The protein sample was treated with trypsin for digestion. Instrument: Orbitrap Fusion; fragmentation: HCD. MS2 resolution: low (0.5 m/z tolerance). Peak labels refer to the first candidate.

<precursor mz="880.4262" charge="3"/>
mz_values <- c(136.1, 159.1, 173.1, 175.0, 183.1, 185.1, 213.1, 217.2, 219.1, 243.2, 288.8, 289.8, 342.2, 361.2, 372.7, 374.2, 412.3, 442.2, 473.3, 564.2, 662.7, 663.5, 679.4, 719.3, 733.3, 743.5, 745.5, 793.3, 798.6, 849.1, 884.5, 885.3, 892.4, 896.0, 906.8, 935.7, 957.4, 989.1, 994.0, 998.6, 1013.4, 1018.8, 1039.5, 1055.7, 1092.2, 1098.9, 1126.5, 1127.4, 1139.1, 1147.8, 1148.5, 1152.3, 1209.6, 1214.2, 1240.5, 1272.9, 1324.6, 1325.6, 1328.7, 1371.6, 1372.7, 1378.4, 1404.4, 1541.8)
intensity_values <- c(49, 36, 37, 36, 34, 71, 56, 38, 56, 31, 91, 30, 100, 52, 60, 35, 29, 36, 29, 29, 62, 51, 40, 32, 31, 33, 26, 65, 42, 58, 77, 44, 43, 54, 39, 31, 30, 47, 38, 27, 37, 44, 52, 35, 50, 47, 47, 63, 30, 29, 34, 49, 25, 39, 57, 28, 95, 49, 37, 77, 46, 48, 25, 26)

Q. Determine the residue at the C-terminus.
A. Arginine (R).

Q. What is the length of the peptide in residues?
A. 24 residues.

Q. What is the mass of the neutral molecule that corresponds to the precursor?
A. Computed: 2638.257 Da. Method: (m/z − 1.00728) × 3.

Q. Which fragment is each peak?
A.
y1 175.0
a2 185.1
b2 213.1
b3 342.2
b4 473.3
y12²⁺ 662.7
y13²⁺ 719.3
y15²⁺ 798.6
y8 884.5
y8 M+1 885.3
y17²⁺ 906.8
b19²⁺ 1039.5
b21²⁺ 1139.1
y11-H2O 1209.6
y22²⁺ 1214.2
y12 1324.6
y12 M+1 1325.6

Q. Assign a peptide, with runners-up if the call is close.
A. VIEMIQNCLASLPDDLPHSEAGMR (firm)